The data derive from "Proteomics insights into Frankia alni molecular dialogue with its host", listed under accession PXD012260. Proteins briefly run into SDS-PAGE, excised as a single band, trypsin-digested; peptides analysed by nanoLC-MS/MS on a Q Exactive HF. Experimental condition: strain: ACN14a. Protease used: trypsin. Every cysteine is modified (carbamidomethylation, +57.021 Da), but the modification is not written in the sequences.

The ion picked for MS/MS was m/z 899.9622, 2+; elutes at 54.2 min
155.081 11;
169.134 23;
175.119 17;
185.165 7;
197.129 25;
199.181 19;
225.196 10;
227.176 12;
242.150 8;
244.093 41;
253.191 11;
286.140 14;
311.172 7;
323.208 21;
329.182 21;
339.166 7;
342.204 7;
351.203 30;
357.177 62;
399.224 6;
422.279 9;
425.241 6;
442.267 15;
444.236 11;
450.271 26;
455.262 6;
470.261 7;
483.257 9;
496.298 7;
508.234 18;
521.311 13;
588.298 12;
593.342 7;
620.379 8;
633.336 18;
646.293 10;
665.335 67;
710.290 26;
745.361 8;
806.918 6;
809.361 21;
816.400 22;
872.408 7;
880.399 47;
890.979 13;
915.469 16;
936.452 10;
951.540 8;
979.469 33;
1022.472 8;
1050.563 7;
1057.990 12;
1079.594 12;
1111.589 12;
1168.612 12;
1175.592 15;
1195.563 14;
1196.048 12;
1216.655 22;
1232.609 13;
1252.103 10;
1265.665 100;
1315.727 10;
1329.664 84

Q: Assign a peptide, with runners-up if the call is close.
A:
1. ILDGAPGPVVAVSDWM[Oxidation]R | 99%

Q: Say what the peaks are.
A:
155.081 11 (?);
169.134 23 (?);
175.119 17 (y1);
185.165 7 (?);
197.129 25 (?);
199.181 19 (a2);
225.196 10 (?);
227.176 12 (b2);
242.150 8 (?);
244.093 41 (int. DGA);
253.191 11 (?);
286.140 14 (int. LDG);
311.172 7 (?);
323.208 21 (?);
329.182 21 (?);
339.166 7 (?);
342.204 7 (b3);
351.203 30 (int. PGPV);
357.177 62 (int. LDGA);
399.224 6 (b4);
422.279 9 (?);
425.241 6 (?);
442.267 15 (a5);
444.236 11 (y3-CH4SO);
450.271 26 (int. PGPVV);
455.262 6 (?);
470.261 7 (b5);
483.257 9 (?);
496.298 7 (?);
508.234 18 (y3);
521.311 13 (int. PGPVVA);
588.298 12 (y10²⁺);
593.342 7 (?);
620.379 8 (?);
633.336 18 (y12-CH4SO²⁺);
646.293 10 (y5-CH4SO);
665.335 67 (y12²⁺);
710.290 26 (y5);
745.361 8 (y6-CH4SO);
806.918 6 (?);
809.361 21 (y6);
816.400 22 (y7-CH4SO);
872.408 7 (?);
880.399 47 (y7);
890.979 13 (?);
915.469 16 (y8-CH4SO);
936.452 10 (?);
951.540 8 (?);
979.469 33 (y8);
1022.472 8 (?);
1050.563 7 (?);
1057.990 12 (?);
1079.594 12 (?);
1111.589 12 (y10-CH4SO);
1168.612 12 (y11-CH4SO);
1175.592 15 (y10);
1195.563 14 (?);
1196.048 12 (?);
1216.655 22 (?);
1232.609 13 (y11);
1252.103 10 (?);
1265.665 100 (y12-CH4SO);
1315.727 10 (?);
1329.664 84 (y12)